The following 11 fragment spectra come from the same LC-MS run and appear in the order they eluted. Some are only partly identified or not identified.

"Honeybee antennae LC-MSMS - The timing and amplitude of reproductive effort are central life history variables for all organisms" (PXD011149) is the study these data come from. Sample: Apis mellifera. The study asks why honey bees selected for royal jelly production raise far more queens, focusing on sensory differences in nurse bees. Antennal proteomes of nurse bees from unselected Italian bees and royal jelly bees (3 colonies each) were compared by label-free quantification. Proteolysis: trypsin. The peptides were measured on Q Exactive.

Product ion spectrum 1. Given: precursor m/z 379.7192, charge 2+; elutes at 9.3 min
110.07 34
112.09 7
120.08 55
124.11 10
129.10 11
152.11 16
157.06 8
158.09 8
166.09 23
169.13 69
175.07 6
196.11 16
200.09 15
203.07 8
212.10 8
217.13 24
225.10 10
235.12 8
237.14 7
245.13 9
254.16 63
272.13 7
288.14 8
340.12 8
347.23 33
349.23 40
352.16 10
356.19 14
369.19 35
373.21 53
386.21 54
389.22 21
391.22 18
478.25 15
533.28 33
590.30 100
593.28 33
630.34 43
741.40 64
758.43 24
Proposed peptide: KGGNINR
How sure: 45%
What each peak is:
110.07 34 ?
112.09 7 immonium R-NH3
120.08 55 ?
124.11 10 ?
129.10 11 ?
152.11 16 ?
157.06 8 ?
158.09 8 y1-NH3+
166.09 23 ?
169.13 69 ?
175.07 6 ?
196.11 16 ?
200.09 15 ?
203.07 8 ?
212.10 8 ?
217.13 24 ?
225.10 10 ?
235.12 8 ?
237.14 7 ?
245.13 9 ?
254.16 63 ?
272.13 7 y2-NH3+
288.14 8 ?
340.12 8 ?
347.23 33 ?
349.23 40 ?
352.16 10 ?
356.19 14 ?
369.19 35 ?
373.21 53 ?
386.21 54 ?
389.22 21 ?
391.22 18 ?
478.25 15 ?
533.28 33 ?
590.30 100 ?
593.28 33 ?
630.34 43 y6+
741.40 64 ?
758.43 24 p+

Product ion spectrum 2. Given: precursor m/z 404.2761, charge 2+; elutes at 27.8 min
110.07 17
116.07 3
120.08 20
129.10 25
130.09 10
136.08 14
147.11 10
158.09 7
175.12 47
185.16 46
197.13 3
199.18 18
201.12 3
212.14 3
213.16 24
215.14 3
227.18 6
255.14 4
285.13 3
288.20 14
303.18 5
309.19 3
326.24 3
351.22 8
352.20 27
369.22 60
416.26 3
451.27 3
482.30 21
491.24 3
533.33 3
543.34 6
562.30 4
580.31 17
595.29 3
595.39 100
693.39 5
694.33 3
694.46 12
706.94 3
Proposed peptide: IVLIPPR
How sure: 85%
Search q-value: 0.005
What each peak is:
110.07 17 ?
116.07 3 ?
120.08 20 ?
129.10 25 ?
130.09 10 ?
136.08 14 ?
147.11 10 ?
158.09 7 y1-NH3+
175.12 47 y1+
185.16 46 a2+
197.13 3 ?
199.18 18 int. LI-CO
201.12 3 ?
212.14 3 ?
213.16 24 b2+
215.14 3 ?
227.18 6 int. LI
255.14 4 y2-NH3+
285.13 3 ?
288.20 14 ?
303.18 5 ?
309.19 3 ?
326.24 3 b3+
351.22 8 ?
352.20 27 y3-NH3+
369.22 60 y3+
416.26 3 ?
451.27 3 ?
482.30 21 y4+
491.24 3 ?
533.33 3 ?
543.34 6 ?
562.30 4 ?
580.31 17 ?
595.29 3 ?
595.39 100 y5+
693.39 5 ?
694.33 3 ?
694.46 12 y6+
706.94 3 ?

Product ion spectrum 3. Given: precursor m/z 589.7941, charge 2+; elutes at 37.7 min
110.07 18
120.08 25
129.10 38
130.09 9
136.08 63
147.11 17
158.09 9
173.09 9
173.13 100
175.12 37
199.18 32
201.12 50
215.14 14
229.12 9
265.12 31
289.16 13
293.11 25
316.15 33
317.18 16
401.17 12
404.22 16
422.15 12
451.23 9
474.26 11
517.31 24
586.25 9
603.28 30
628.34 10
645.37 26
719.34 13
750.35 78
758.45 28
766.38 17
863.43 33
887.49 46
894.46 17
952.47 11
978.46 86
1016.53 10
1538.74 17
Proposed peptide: SLDIYPNNSR
How sure: 80%
What each peak is:
110.07 18 ?
120.08 25 ?
129.10 38 ?
130.09 9 ?
136.08 63 immonium Y
147.11 17 ?
158.09 9 y1-NH3+
173.09 9 ?
173.13 100 a2+
175.12 37 y1+
199.18 32 ?
201.12 50 b2+
215.14 14 ?
229.12 9 int. LD
265.12 31 ?
289.16 13 ?
293.11 25 ?
316.15 33 b3+
317.18 16 ?
401.17 12 ?
404.22 16 ?
422.15 12 ?
451.23 9 ?
474.26 11 ?
517.31 24 ?
586.25 9 ?
603.28 30 ?
628.34 10 ?
645.37 26 ?
719.34 13 ?
750.35 78 y6+
758.45 28 ?
766.38 17 ?
863.43 33 y7+
887.49 46 ?
894.46 17 ?
952.47 11 ?
978.46 86 y8+
1016.53 10 ?
1538.74 17 ?
Another precursor seems to contribute: YEELQITAGR, charge 2, m/z 590.30; its peaks: b2+ 293.11, y4+ 404.22, b3+ 422.15, y5+ 517.31, y6+ 645.37, y7+ 758.45, y8+ 887.49, y9+ 1016.53

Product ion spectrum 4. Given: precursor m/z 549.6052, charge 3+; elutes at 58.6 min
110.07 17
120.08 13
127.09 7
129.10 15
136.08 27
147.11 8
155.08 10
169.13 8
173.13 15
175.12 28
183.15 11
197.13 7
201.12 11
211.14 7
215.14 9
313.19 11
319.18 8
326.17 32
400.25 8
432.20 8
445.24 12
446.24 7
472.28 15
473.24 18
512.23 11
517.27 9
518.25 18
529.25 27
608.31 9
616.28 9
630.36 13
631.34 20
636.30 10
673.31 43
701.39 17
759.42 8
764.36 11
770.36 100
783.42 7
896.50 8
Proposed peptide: none found

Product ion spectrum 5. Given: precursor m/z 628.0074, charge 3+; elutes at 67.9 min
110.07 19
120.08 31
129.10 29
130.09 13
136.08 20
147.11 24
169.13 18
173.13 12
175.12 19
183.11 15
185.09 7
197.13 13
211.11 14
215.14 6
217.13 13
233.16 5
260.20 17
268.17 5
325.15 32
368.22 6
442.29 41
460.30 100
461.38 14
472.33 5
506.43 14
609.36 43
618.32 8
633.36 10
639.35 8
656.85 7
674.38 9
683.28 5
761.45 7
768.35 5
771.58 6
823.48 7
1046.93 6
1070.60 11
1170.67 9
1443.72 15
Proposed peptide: EAIDSPVSFLALHNQIK
How sure: 90%
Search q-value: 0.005
What each peak is:
110.07 19 immonium H
120.08 31 immonium F
129.10 29 y1-H2O+
130.09 13 y1-NH3+
136.08 20 ?
147.11 24 y1+
169.13 18 ?
173.13 12 ?
175.12 19 ?
183.11 15 ?
185.09 7 ?
197.13 13 ?
211.11 14 ?
215.14 6 ?
217.13 13 ?
233.16 5 ?
260.20 17 y2+
268.17 5 ?
325.15 32 ?
368.22 6 y6-NH3++
442.29 41 ?
460.30 100 ?
461.38 14 ?
472.33 5 ?
506.43 14 ?
609.36 43 ?
618.32 8 ?
633.36 10 ?
639.35 8 y5+
656.85 7 ?
674.38 9 ?
683.28 5 ?
761.45 7 ?
768.35 5 ?
771.58 6 ?
823.48 7 y7+
1046.93 6 ?
1070.60 11 ?
1170.67 9 y10+
1443.72 15 ?

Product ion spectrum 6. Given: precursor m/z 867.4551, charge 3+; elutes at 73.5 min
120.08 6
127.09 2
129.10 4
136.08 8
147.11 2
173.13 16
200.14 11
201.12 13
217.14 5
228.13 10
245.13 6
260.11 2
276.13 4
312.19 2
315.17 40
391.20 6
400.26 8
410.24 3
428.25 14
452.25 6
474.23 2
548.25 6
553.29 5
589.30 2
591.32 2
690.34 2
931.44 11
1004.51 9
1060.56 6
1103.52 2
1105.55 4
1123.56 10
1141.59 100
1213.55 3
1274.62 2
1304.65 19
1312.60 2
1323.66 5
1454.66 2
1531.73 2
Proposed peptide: unassigned
Several fragments fit a peptide of similar m/z: TVNLYPLTNYTFGTK, charge 2, m/z 866.45; its peaks: y1+ 147.11, b2+ 201.12, b3+ 315.17, b4+ 428.25, y4+ 452.25, b5+ 591.32, y10+ 1141.59, y11+ 1304.65

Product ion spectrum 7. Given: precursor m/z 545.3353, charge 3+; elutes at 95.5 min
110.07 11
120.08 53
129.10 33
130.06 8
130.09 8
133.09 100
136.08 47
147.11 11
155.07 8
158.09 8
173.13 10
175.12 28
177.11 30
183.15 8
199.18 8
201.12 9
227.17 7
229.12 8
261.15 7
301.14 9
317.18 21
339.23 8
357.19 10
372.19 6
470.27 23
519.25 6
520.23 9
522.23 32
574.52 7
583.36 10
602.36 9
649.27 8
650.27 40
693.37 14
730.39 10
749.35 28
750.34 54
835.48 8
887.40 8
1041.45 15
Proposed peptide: unidentified

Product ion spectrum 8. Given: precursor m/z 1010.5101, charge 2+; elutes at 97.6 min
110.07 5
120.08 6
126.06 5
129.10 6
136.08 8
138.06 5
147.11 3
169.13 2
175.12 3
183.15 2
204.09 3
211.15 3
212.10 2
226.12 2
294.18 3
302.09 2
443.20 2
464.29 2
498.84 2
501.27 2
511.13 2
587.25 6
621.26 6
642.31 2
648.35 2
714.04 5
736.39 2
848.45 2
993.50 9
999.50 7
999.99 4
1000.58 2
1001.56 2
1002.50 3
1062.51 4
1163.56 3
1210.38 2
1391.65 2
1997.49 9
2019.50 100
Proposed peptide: no confident match

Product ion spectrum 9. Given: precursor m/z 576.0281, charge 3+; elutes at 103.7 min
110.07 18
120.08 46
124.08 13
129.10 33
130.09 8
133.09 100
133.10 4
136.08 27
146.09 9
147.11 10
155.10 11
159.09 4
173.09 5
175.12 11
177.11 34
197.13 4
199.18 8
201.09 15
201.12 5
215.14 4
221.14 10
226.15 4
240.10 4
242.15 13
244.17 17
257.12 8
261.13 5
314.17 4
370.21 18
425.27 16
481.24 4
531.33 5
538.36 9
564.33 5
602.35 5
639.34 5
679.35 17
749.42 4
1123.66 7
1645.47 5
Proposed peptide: no peptide assigned

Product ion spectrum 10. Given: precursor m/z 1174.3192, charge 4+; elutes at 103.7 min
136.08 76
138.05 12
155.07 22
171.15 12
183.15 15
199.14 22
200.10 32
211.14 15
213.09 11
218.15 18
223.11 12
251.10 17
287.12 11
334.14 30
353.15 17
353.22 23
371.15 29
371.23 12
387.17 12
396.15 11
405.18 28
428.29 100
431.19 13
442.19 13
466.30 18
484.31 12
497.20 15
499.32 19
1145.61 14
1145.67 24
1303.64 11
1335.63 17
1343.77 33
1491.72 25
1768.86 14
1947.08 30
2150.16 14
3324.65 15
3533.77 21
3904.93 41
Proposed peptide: unidentified

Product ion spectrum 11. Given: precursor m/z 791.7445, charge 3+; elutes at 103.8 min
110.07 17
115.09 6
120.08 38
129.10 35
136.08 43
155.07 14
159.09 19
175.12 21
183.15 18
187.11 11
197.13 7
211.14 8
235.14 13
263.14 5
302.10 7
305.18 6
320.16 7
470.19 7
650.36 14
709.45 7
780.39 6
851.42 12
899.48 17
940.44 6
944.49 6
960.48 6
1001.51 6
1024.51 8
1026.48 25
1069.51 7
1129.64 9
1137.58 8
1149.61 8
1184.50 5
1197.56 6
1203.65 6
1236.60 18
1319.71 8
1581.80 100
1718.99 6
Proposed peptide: unknown